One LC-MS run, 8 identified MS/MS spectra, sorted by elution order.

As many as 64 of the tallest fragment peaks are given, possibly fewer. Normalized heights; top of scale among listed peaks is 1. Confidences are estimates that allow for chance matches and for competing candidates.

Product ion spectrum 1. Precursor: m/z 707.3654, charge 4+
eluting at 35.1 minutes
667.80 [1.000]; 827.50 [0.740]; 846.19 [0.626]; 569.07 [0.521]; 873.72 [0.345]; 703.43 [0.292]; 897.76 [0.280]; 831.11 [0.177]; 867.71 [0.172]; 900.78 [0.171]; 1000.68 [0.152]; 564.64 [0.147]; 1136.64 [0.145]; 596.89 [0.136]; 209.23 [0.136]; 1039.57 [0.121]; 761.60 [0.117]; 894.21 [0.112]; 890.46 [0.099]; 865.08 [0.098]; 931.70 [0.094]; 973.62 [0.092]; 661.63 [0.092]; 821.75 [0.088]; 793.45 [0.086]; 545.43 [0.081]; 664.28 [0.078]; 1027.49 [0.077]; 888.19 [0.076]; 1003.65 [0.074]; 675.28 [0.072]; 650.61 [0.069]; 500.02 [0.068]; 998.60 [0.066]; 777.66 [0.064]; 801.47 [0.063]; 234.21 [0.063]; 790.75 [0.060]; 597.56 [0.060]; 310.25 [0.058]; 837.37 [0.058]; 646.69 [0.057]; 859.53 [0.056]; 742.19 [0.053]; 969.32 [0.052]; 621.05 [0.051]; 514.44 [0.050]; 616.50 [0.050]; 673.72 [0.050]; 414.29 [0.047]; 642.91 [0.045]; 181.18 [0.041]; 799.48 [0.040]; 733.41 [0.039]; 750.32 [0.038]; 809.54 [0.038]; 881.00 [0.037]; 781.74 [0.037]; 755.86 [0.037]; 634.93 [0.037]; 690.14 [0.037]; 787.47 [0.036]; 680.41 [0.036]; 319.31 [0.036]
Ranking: {"HAQLESSHHPRQPGKPPDPGQPTLSK": "99%"}
Backbone bonds with an ion: 11 of 25 | Protein: Protein piccolo isoform X3 (PCLO, A0ABM5GGW9)
Fragment assignments:
667.80 [1.000] b18+++; 827.50 [0.740] y8+; 846.19 [0.626] b15++; 569.07 [0.521] y11++; 873.72 [0.345] y24+++; 703.43 [0.292] ?; 897.76 [0.280] ?; 831.11 [0.177] y23+++; 867.71 [0.172] ?; 900.78 [0.171] y17++; 1000.68 [0.152] b18++; 564.64 [0.147] b15+++; 1136.64 [0.145] y11+; 596.89 [0.136] b16+++; 209.23 [0.136] b2+; 1039.57 [0.121] y10+; 761.60 [0.117] b21+++; 894.21 [0.112] b25+++ or b16++; 890.46 [0.099] b8+; 865.08 [0.098] ?; 931.70 [0.094] ?; 973.62 [0.092] ?; 661.63 [0.092] y13++; 821.75 [0.088] ?; 793.45 [0.086] y22+++; 545.43 [0.081] y5+; 664.28 [0.078] ?; 1027.49 [0.077] b9+; 888.19 [0.076] ?; 1003.65 [0.074] ?; 675.28 [0.072] ?; 650.61 [0.069] ?; 500.02 [0.068] ?; 998.60 [0.066] ?; 777.66 [0.064] ?; 801.47 [0.063] ?; 234.21 [0.063] y2+; 790.75 [0.060] ?; 597.56 [0.060] ?; 310.25 [0.058] ?; 837.37 [0.058] ?; 646.69 [0.057] ?; 859.53 [0.056] ?; 742.19 [0.053] ?; 969.32 [0.052] ?; 621.05 [0.051] ?; 514.44 [0.050] b9++; 616.50 [0.050] ?; 673.72 [0.050] ?; 414.29 [0.047] y8++; 642.91 [0.045] ?; 181.18 [0.041] a2+; 799.48 [0.040] ?; 733.41 [0.039] ?; 750.32 [0.038] ?; 809.54 [0.038] y8-H2O+; 881.00 [0.037] ?; 781.74 [0.037] ?; 755.86 [0.037] ?; 634.93 [0.037] ?; 690.14 [0.037] ?; 787.47 [0.036] ?; 680.41 [0.036] ?; 319.31 [0.036] ?

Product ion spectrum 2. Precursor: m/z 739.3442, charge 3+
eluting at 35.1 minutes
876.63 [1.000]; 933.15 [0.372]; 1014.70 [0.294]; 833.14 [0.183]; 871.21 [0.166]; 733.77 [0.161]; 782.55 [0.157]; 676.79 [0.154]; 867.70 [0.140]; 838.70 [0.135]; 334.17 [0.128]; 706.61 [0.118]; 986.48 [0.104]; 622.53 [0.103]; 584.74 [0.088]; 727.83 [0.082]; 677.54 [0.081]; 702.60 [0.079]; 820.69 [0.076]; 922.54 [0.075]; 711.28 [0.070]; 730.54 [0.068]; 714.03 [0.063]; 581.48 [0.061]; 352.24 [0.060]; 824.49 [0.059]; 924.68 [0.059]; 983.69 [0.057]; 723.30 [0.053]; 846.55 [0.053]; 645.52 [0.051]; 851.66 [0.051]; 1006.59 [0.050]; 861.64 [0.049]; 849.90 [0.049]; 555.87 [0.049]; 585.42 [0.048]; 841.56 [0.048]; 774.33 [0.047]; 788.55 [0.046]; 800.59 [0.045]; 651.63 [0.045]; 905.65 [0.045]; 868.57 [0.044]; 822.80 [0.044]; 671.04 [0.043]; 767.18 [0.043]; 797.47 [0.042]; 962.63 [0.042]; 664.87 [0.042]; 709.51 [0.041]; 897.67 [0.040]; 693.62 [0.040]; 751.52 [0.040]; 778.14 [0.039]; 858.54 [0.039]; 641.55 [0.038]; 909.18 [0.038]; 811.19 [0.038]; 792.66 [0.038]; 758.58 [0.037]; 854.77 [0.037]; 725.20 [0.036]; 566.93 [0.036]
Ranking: {"STYISTC(+57.02)NKGVSSPERC(+57.02)NR": "99%"}
Backbone bonds with an ion: 6 of 18 | Protein: GDNF family receptor alpha (GFRA2, A0A6J0SMD7)
Fragment assignments:
876.63 [1.000] y15++; 933.15 [0.372] y16++; 1014.70 [0.294] y17++; 833.14 [0.183] y14++; 871.21 [0.166] ?; 733.77 [0.161] ?; 782.55 [0.157] y13++; 676.79 [0.154] y17+++; 867.70 [0.140] ?; 838.70 [0.135] ?; 334.17 [0.128] b3-H2O+; 706.61 [0.118] ?; 986.48 [0.104] ?; 622.53 [0.103] y16+++; 584.74 [0.088] y15+++; 727.83 [0.082] ?; 677.54 [0.081] ?; 702.60 [0.079] ?; 820.69 [0.076] ?; 922.54 [0.075] ?; 711.28 [0.070] ?; 730.54 [0.068] ?; 714.03 [0.063] ?; 581.48 [0.061] ?; 352.24 [0.060] b3+; 824.49 [0.059] ?; 924.68 [0.059] ?; 983.69 [0.057] ?; 723.30 [0.053] ?; 846.55 [0.053] ?; 645.52 [0.051] y11++; 851.66 [0.051] ?; 1006.59 [0.050] ?; 861.64 [0.049] ?; 849.90 [0.049] ?; 555.87 [0.049] ?; 585.42 [0.048] ?; 841.56 [0.048] ?; 774.33 [0.047] ?; 788.55 [0.046] ?; 800.59 [0.045] ?; 651.63 [0.045] ?; 905.65 [0.045] ?; 868.57 [0.044] ?; 822.80 [0.044] ?; 671.04 [0.043] ?; 767.18 [0.043] ?; 797.47 [0.042] ?; 962.63 [0.042] ?; 664.87 [0.042] ?; 709.51 [0.041] ?; 897.67 [0.040] ?; 693.62 [0.040] ?; 751.52 [0.040] ?; 778.14 [0.039] ?; 858.54 [0.039] ?; 641.55 [0.038] ?; 909.18 [0.038] ?; 811.19 [0.038] ?; 792.66 [0.038] ?; 758.58 [0.037] ?; 854.77 [0.037] ?; 725.20 [0.036] ?; 566.93 [0.036] ?

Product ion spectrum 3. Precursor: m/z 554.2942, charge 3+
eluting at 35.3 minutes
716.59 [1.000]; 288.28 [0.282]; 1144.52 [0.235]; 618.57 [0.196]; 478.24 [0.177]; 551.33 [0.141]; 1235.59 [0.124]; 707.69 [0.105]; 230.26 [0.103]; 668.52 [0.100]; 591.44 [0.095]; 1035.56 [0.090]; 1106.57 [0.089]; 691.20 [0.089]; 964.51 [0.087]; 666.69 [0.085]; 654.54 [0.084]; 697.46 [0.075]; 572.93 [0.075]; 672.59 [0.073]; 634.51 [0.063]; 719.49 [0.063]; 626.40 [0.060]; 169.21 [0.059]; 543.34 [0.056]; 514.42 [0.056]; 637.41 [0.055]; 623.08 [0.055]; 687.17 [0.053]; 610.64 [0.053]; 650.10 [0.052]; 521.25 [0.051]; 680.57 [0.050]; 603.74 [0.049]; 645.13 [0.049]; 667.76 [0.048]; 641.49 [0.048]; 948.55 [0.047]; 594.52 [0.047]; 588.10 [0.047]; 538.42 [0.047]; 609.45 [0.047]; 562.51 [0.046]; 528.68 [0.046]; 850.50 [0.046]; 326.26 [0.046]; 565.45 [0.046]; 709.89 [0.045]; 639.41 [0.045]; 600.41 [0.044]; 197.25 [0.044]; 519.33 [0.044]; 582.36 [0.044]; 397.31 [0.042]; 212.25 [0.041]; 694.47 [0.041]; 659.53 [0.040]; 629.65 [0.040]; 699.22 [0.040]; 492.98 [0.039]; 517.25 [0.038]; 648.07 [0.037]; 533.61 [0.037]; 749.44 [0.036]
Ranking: {"TKPVEAANMKTSDIR": "99%"}
Backbone bonds with an ion: 9 of 14 | Protein: Src substrate cortactin isoform X1 (CTTN, A0ABM5F9F7)
Fragment assignments:
716.59 [1.000] y13++; 288.28 [0.282] y2+; 1144.52 [0.235] ?; 618.57 [0.196] y11++; 478.24 [0.177] y13+++; 551.33 [0.141] ?; 1235.59 [0.124] y11+; 707.69 [0.105] y13-H2O++; 230.26 [0.103] b2+; 668.52 [0.100] ?; 591.44 [0.095] y5+; 1035.56 [0.090] y9+; 1106.57 [0.089] y10+; 691.20 [0.089] ?; 964.51 [0.087] y8+; 666.69 [0.085] ?; 654.54 [0.084] ?; 697.46 [0.075] b7+; 572.93 [0.075] ?; 672.59 [0.073] ?; 634.51 [0.063] ?; 719.49 [0.063] y6+; 626.40 [0.060] b6+; 169.21 [0.059] ?; 543.34 [0.056] ?; 514.42 [0.056] ?; 637.41 [0.055] ?; 623.08 [0.055] ?; 687.17 [0.053] ?; 610.64 [0.053] ?; 650.10 [0.052] ?; 521.25 [0.051] ?; 680.57 [0.050] ?; 603.74 [0.049] ?; 645.13 [0.049] ?; 667.76 [0.048] ?; 641.49 [0.048] ?; 948.55 [0.047] ?; 594.52 [0.047] ?; 588.10 [0.047] ?; 538.42 [0.047] b5-NH3+; 609.45 [0.047] ?; 562.51 [0.046] ?; 528.68 [0.046] ?; 850.50 [0.046] y7+; 326.26 [0.046] ?; 565.45 [0.046] ?; 709.89 [0.045] ?; 639.41 [0.045] ?; 600.41 [0.044] ?; 197.25 [0.044] ?; 519.33 [0.044] ?; 582.36 [0.044] ?; 397.31 [0.042] ?; 212.25 [0.041] b2-H2O+; 694.47 [0.041] ?; 659.53 [0.040] ?; 629.65 [0.040] ?; 699.22 [0.040] ?; 492.98 [0.039] ?; 517.25 [0.038] ?; 648.07 [0.037] ?; 533.61 [0.037] ?; 749.44 [0.036] ?

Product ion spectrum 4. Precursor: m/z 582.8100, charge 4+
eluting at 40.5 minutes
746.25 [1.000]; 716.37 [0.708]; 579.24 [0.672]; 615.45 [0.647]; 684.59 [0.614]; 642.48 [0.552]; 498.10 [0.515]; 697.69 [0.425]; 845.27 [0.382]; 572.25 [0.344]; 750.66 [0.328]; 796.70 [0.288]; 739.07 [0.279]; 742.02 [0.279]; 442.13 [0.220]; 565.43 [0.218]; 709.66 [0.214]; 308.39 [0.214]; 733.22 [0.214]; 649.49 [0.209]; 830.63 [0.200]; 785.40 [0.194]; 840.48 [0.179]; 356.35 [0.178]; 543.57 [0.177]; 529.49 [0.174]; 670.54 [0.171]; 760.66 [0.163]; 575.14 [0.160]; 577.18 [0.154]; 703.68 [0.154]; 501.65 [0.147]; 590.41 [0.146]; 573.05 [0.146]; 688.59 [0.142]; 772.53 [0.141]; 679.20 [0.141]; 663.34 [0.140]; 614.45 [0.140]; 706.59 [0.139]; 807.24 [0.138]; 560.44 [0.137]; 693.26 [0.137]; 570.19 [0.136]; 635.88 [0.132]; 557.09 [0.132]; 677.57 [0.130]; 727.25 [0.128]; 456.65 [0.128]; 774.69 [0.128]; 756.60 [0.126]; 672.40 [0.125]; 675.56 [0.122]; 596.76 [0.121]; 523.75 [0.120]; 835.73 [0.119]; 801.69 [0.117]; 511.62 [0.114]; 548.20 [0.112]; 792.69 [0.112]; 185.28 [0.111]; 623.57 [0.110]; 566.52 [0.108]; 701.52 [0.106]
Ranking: {"LALTREANSKAEQSITPDQQK": "90%"}
Backbone bonds with an ion: 5 of 20 | Protein: Protein kinase C and casein kinase substrate in neurons protein 1 isoform X1 (PACSIN1, A0ABM5G786)
Fragment assignments:
746.25 [1.000] ?; 716.37 [0.708] y6+; 579.24 [0.672] ?; 615.45 [0.647] y5+; 684.59 [0.614] b6+; 642.48 [0.552] ?; 498.10 [0.515] ?; 697.69 [0.425] ?; 845.27 [0.382] ?; 572.25 [0.344] b16+++; 750.66 [0.328] b14++; 796.70 [0.288] ?; 739.07 [0.279] ?; 742.02 [0.279] ?; 442.13 [0.220] ?; 565.43 [0.218] ?; 709.66 [0.214] ?; 308.39 [0.214] ?; 733.22 [0.214] ?; 649.49 [0.209] ?; 830.63 [0.200] ?; 785.40 [0.194] ?; 840.48 [0.179] ?; 356.35 [0.178] ?; 543.57 [0.177] ?; 529.49 [0.174] ?; 670.54 [0.171] ?; 760.66 [0.163] ?; 575.14 [0.160] ?; 577.18 [0.154] ?; 703.68 [0.154] ?; 501.65 [0.147] ?; 590.41 [0.146] ?; 573.05 [0.146] ?; 688.59 [0.142] ?; 772.53 [0.141] ?; 679.20 [0.141] ?; 663.34 [0.140] ?; 614.45 [0.140] ?; 706.59 [0.139] ?; 807.24 [0.138] b15++; 560.44 [0.137] ?; 693.26 [0.137] ?; 570.19 [0.136] ?; 635.88 [0.132] ?; 557.09 [0.132] ?; 677.57 [0.130] ?; 727.25 [0.128] ?; 456.65 [0.128] ?; 774.69 [0.128] ?; 756.60 [0.126] ?; 672.40 [0.125] ?; 675.56 [0.122] ?; 596.76 [0.121] ?; 523.75 [0.120] ?; 835.73 [0.119] ?; 801.69 [0.117] ?; 511.62 [0.114] ?; 548.20 [0.112] ?; 792.69 [0.112] ?; 185.28 [0.111] b2+; 623.57 [0.110] ?; 566.52 [0.108] ?; 701.52 [0.106] ?

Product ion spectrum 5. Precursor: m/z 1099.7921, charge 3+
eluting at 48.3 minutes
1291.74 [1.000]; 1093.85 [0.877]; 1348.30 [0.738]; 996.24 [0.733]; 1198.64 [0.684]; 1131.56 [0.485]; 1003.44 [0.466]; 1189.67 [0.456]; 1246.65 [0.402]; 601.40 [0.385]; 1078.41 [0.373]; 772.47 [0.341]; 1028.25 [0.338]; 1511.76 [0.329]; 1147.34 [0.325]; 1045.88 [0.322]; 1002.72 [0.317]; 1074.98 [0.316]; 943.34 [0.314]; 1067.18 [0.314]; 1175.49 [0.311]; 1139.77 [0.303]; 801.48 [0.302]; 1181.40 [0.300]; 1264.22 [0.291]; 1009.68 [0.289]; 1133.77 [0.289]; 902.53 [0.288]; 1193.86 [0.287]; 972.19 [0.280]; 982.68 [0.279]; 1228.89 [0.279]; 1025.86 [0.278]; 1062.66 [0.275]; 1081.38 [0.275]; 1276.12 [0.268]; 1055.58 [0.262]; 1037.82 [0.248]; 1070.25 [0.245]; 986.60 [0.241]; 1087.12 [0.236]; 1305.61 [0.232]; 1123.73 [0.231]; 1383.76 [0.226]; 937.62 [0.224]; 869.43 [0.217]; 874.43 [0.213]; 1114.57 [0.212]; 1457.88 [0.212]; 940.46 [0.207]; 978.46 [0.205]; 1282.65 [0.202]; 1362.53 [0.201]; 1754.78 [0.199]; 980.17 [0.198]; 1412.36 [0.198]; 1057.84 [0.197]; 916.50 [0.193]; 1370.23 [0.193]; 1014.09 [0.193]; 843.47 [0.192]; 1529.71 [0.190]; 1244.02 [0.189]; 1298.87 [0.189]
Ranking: {"C(+57.02)LSNKLWEC(+57.02)DGEFDC(+57.02)HDQSDEAPKNSR": "99%"}
Backbone bonds with an ion: 14 of 26 | Protein: Prolow-density lipoprotein receptor-related protein 1 isoform X1 (LRP1, A0A6J0SDP0)
Fragment assignments:
1291.74 [1.000] y21++; 1093.85 [0.877] precursor-H2O+++; 1348.30 [0.738] y22++; 996.24 [0.733] y17++; 1198.64 [0.684] y20++; 1131.56 [0.485] y10+; 1003.44 [0.466] y9+; 1189.67 [0.456] ?; 1246.65 [0.402] y11+; 601.40 [0.385] y5+; 1078.41 [0.373] ?; 772.47 [0.341] y13++; 1028.25 [0.338] ?; 1511.76 [0.329] ?; 1147.34 [0.325] ?; 1045.88 [0.322] ?; 1002.72 [0.317] ?; 1074.98 [0.316] b17-H2O++; 943.34 [0.314] ?; 1067.18 [0.314] ?; 1175.49 [0.311] ?; 1139.77 [0.303] ?; 801.48 [0.302] y7+; 1181.40 [0.300] ?; 1264.22 [0.291] ?; 1009.68 [0.289] ?; 1133.77 [0.289] ?; 902.53 [0.288] b7+; 1193.86 [0.287] ?; 972.19 [0.280] ?; 982.68 [0.279] ?; 1228.89 [0.279] ?; 1025.86 [0.278] ?; 1062.66 [0.275] ?; 1081.38 [0.275] ?; 1276.12 [0.268] ?; 1055.58 [0.262] ?; 1037.82 [0.248] ?; 1070.25 [0.245] ?; 986.60 [0.241] y9-NH3+; 1087.12 [0.236] ?; 1305.61 [0.232] ?; 1123.73 [0.231] ?; 1383.76 [0.226] y12+; 937.62 [0.224] ?; 869.43 [0.217] ?; 874.43 [0.213] ?; 1114.57 [0.212] y10-NH3+; 1457.88 [0.212] ?; 940.46 [0.207] ?; 978.46 [0.205] ?; 1282.65 [0.202] y21-H2O++; 1362.53 [0.201] ?; 1754.78 [0.199] b14+; 980.17 [0.198] y24+++; 1412.36 [0.198] y23++; 1057.84 [0.197] ?; 916.50 [0.193] y8+; 1370.23 [0.193] ?; 1014.09 [0.193] ?; 843.47 [0.192] ?; 1529.71 [0.190] ?; 1244.02 [0.189] ?; 1298.87 [0.189] ?

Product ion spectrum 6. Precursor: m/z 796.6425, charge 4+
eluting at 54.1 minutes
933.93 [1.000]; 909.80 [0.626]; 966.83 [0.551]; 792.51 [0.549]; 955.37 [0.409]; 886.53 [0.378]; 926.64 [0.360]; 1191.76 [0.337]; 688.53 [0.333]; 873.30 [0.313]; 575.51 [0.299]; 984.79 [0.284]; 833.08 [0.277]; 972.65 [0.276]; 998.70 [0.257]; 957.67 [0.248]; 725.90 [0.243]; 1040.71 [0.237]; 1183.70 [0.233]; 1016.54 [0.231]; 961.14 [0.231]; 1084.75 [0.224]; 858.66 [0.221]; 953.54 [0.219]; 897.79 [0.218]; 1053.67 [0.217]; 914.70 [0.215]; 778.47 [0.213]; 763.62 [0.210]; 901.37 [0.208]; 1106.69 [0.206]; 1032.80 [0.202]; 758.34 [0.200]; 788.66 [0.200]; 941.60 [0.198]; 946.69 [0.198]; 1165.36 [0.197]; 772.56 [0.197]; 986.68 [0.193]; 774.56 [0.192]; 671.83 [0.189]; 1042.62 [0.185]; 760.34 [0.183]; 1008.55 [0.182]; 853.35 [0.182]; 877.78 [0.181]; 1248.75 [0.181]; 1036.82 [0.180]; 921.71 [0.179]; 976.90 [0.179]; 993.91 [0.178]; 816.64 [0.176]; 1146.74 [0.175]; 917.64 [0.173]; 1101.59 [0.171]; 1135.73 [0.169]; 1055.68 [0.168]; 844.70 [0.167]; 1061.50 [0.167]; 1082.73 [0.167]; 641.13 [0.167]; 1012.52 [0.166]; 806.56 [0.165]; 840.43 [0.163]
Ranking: {"MVRQPSRESTDGSINSYSSEGNLIFPGVR": "90%"}
Backbone bonds with an ion: 9 of 28 | Protein: Regulating synaptic membrane exocytosis protein 1 isoform X1 (RIMS1, A0ABM5GDQ8)
Fragment assignments:
933.93 [1.000] ?; 909.80 [0.626] ?; 966.83 [0.551] ?; 792.51 [0.549] precursor-H2O++++; 955.37 [0.409] b17++; 886.53 [0.378] ?; 926.64 [0.360] ?; 1191.76 [0.337] ?; 688.53 [0.333] y6+; 873.30 [0.313] b16++; 575.51 [0.299] y5+; 984.79 [0.284] ?; 833.08 [0.277] ?; 972.65 [0.276] y9+; 998.70 [0.257] b18++; 957.67 [0.248] ?; 725.90 [0.243] ?; 1040.71 [0.237] ?; 1183.70 [0.233] ?; 1016.54 [0.231] ?; 961.14 [0.231] ?; 1084.75 [0.224] ?; 858.66 [0.221] ?; 953.54 [0.219] ?; 897.79 [0.218] ?; 1053.67 [0.217] b9-H2O+; 914.70 [0.215] ?; 778.47 [0.213] ?; 763.62 [0.210] y14++; 901.37 [0.208] ?; 1106.69 [0.206] b20++; 1032.80 [0.202] ?; 758.34 [0.200] ?; 788.66 [0.200] ?; 941.60 [0.198] ?; 946.69 [0.198] ?; 1165.36 [0.197] y22++; 772.56 [0.197] ?; 986.68 [0.193] ?; 774.56 [0.192] ?; 671.83 [0.189] ?; 1042.62 [0.185] ?; 760.34 [0.183] ?; 1008.55 [0.182] ?; 853.35 [0.182] ?; 877.78 [0.181] ?; 1248.75 [0.181] b23++; 1036.82 [0.180] ?; 921.71 [0.179] ?; 976.90 [0.179] ?; 993.91 [0.178] ?; 816.64 [0.176] ?; 1146.74 [0.175] ?; 917.64 [0.173] ?; 1101.59 [0.171] y10+; 1135.73 [0.169] ?; 1055.68 [0.168] ?; 844.70 [0.167] ?; 1061.50 [0.167] ?; 1082.73 [0.167] ?; 641.13 [0.167] ?; 1012.52 [0.166] ?; 806.56 [0.165] ?; 840.43 [0.163] ?

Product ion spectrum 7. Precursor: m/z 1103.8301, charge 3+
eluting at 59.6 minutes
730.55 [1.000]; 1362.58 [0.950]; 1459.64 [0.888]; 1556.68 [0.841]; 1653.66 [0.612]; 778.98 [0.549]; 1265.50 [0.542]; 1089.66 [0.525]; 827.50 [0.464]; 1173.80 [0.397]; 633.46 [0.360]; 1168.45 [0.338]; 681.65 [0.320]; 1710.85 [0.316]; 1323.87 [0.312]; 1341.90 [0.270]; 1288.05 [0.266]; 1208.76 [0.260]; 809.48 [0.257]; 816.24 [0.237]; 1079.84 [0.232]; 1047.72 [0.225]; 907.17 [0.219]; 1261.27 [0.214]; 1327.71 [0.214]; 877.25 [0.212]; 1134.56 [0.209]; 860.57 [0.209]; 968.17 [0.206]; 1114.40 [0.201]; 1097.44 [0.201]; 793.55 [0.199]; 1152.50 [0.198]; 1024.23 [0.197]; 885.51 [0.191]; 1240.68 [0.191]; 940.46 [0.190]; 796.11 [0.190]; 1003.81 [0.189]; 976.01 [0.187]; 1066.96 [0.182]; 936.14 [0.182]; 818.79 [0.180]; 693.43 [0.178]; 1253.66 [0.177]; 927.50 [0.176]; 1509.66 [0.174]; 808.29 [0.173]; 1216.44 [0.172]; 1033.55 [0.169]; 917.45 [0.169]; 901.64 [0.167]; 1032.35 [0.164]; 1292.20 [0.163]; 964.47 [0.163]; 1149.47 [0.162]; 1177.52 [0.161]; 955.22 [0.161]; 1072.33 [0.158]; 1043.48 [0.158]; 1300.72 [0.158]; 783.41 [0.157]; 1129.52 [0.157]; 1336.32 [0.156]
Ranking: {"GALNMGDAFSPAPAGNQGPPPPPPMMGMNMNSR": "90%"}
Backbone bonds with an ion: 12 of 32 | Protein: Paraspeckle component 1 (PSPC1, A0A6J0UC87)
Fragment assignments:
730.55 [1.000] y13++; 1362.58 [0.950] y12+; 1459.64 [0.888] y13+; 1556.68 [0.841] y14+; 1653.66 [0.612] y15+; 778.98 [0.549] y14++; 1265.50 [0.542] y11+; 1089.66 [0.525] y21++; 827.50 [0.464] y15++; 1173.80 [0.397] y23++; 633.46 [0.360] y11++; 1168.45 [0.338] y10+; 681.65 [0.320] ?; 1710.85 [0.316] y16+; 1323.87 [0.312] ?; 1341.90 [0.270] ?; 1288.05 [0.266] ?; 1208.76 [0.260] ?; 809.48 [0.257] y7+; 816.24 [0.237] ?; 1079.84 [0.232] ?; 1047.72 [0.225] ?; 907.17 [0.219] ?; 1261.27 [0.214] ?; 1327.71 [0.214] ?; 877.25 [0.212] b9+ or b19++; 1134.56 [0.209] ?; 860.57 [0.209] ?; 968.17 [0.206] ?; 1114.40 [0.201] ?; 1097.44 [0.201] ?; 793.55 [0.199] ?; 1152.50 [0.198] ?; 1024.23 [0.197] ?; 885.51 [0.191] ?; 1240.68 [0.191] ?; 940.46 [0.190] y8+; 796.11 [0.190] ?; 1003.81 [0.189] ?; 976.01 [0.187] ?; 1066.96 [0.182] ?; 936.14 [0.182] ?; 818.79 [0.180] ?; 693.43 [0.178] ?; 1253.66 [0.177] ?; 927.50 [0.176] ?; 1509.66 [0.174] ?; 808.29 [0.173] ?; 1216.44 [0.172] ?; 1033.55 [0.169] ?; 917.45 [0.169] ?; 901.64 [0.167] ?; 1032.35 [0.164] ?; 1292.20 [0.163] ?; 964.47 [0.163] b10+; 1149.47 [0.162] ?; 1177.52 [0.161] ?; 955.22 [0.161] ?; 1072.33 [0.158] ?; 1043.48 [0.158] b11-H2O+; 1300.72 [0.158] b14+; 783.41 [0.157] ?; 1129.52 [0.157] ?; 1336.32 [0.156] b28-H2O++

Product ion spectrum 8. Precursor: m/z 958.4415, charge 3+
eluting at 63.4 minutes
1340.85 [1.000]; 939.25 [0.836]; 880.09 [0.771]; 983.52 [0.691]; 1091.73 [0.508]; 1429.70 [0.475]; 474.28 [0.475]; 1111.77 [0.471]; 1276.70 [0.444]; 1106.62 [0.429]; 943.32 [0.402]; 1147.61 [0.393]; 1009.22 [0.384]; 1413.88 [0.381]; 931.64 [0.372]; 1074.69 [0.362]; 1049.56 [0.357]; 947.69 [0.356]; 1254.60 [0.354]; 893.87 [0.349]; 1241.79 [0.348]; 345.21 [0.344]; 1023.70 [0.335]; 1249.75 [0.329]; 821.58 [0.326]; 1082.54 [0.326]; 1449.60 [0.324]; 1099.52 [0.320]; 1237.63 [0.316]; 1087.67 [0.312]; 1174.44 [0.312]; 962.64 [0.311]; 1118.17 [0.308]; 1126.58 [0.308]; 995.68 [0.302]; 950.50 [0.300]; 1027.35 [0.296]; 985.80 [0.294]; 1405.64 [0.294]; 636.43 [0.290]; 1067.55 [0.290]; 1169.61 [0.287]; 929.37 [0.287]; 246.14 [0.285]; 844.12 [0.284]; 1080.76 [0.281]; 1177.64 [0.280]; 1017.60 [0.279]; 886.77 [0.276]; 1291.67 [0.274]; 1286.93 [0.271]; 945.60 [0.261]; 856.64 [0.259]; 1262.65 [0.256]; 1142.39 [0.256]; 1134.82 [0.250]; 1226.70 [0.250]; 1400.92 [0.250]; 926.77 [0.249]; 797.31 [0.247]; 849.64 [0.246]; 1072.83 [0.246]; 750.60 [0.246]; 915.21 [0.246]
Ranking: {"YKNMVPFENMTLEEYYEAFPETK": "99%"}
Backbone bonds with an ion: 10 of 22 | Protein: ATP synthase subunit d, mitochondrial (ATP5PD, A0A6J0UPL3)
Fragment assignments:
1340.85 [1.000] ?; 939.25 [0.836] ?; 880.09 [0.771] ?; 983.52 [0.691] ?; 1091.73 [0.508] b17++; 1429.70 [0.475] ?; 474.28 [0.475] y4+; 1111.77 [0.471] ?; 1276.70 [0.444] y10+; 1106.62 [0.429] ?; 943.32 [0.402] ?; 1147.61 [0.393] y9+; 1009.22 [0.384] ?; 1413.88 [0.381] ?; 931.64 [0.372] ?; 1074.69 [0.362] ?; 1049.56 [0.357] ?; 947.69 [0.356] ?; 1254.60 [0.354] b10+; 893.87 [0.349] ?; 1241.79 [0.348] ?; 345.21 [0.344] ?; 1023.70 [0.335] ?; 1249.75 [0.329] ?; 821.58 [0.326] y7+; 1082.54 [0.326] ?; 1449.60 [0.324] ?; 1099.52 [0.320] ?; 1237.63 [0.316] ?; 1087.67 [0.312] ?; 1174.44 [0.312] ?; 962.64 [0.311] ?; 1118.17 [0.308] ?; 1126.58 [0.308] ?; 995.68 [0.302] ?; 950.50 [0.300] ?; 1027.35 [0.296] b16++; 985.80 [0.294] ?; 1405.64 [0.294] y11+; 636.43 [0.290] b5+; 1067.55 [0.290] ?; 1169.61 [0.287] ?; 929.37 [0.287] ?; 246.14 [0.285] ?; 844.12 [0.284] ?; 1080.76 [0.281] ?; 1177.64 [0.280] ?; 1017.60 [0.279] ?; 886.77 [0.276] ?; 1291.67 [0.274] y21++; 1286.93 [0.271] ?; 945.60 [0.261] b15++; 856.64 [0.259] ?; 1262.65 [0.256] ?; 1142.39 [0.256] ?; 1134.82 [0.250] ?; 1226.70 [0.250] ?; 1400.92 [0.250] ?; 926.77 [0.249] ?; 797.31 [0.247] ?; 849.64 [0.246] ?; 1072.83 [0.246] ?; 750.60 [0.246] ?; 915.21 [0.246] ?

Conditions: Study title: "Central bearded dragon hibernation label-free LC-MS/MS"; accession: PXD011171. Species: Pogona vitticeps. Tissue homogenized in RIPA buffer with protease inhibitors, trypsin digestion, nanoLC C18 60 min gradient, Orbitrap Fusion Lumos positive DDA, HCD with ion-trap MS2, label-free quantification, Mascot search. Enzyme used for proteolysis: trypsin. The instrument was Orbitrap Fusion Lumos. Fragments were measured at unit resolution, so match them within 0.5 m/z.